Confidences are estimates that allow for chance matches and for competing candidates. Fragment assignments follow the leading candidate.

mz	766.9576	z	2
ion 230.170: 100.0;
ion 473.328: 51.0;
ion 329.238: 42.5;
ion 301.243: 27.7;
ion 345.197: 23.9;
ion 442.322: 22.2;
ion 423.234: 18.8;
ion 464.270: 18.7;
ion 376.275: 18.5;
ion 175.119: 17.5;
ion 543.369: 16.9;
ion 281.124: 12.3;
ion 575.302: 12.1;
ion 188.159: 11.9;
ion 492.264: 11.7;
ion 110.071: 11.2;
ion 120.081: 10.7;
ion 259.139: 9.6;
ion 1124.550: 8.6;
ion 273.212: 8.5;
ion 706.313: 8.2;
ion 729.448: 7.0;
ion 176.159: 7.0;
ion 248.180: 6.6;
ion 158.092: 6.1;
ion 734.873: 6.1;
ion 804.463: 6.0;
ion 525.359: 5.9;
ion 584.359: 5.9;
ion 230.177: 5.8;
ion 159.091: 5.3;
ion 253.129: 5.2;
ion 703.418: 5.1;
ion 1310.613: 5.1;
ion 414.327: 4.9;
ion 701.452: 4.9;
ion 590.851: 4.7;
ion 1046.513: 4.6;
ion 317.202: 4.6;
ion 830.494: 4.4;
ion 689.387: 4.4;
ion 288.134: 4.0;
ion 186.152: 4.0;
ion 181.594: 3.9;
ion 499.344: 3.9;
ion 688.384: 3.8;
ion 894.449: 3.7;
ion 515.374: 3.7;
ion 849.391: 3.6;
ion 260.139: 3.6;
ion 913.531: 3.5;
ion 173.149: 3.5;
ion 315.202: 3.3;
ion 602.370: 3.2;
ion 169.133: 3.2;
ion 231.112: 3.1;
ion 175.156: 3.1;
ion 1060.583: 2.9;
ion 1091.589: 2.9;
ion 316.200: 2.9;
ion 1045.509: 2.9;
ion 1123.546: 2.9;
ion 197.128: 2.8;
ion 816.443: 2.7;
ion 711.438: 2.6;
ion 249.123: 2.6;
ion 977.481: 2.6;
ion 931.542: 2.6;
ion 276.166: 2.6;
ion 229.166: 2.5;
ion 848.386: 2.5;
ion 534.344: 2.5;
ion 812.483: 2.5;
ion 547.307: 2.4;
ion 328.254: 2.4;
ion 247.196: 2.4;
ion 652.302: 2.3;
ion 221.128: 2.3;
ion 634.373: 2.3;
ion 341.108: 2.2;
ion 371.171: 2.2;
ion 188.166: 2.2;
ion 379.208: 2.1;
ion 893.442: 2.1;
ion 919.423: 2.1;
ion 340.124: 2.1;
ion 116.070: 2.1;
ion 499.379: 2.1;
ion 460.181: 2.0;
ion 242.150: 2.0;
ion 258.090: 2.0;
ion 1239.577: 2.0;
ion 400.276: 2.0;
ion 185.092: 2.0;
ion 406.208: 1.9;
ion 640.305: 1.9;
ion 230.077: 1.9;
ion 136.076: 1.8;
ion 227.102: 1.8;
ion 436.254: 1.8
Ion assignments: 159.091 is imm(W), 230.170 is tag ion, 301.243 is a1, 329.238 is b1, 376.275 is y1, 414.327 is a2, 442.322 is b2, 473.328 is y2, 515.374 is a3, 525.359 is b3-H2O, 543.369 is b3, 584.359 is y3-H2O, 602.370 is y3, 701.452 is a4, 703.418 is y4, 711.438 is b4-H2O, 729.448 is b4, 804.463 is y5, 812.483 is b5-H2O, 830.494 is b5, 913.531 is b6-H2O, 931.542 is b6, 1060.583 is b7, 1091.589 is y7
Likeliest peptide: [TMT6plex]-VITWTTEPK[TMT6plex]
Confidence: 99%
Modified residues: a TMT 6/10/11-plex tag on the N-terminus and a TMT 6/10/11-plex tag on K9 | Chemical formula: C66[13C]8H119N13[15N]2O19 | Monoisotopic mass: 1531.9016 Da | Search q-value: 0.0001 | Precursor neutral mass: 1531.901 Da | Residues whose order the peaks leave open: none

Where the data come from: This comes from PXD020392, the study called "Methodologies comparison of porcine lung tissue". Species: Sus scrofa domesticus. The peptides come from proteins digested with trypsin. The measurements used Orbitrap Fusion Lumos as the mass spectrometer and HCD for fragmentation.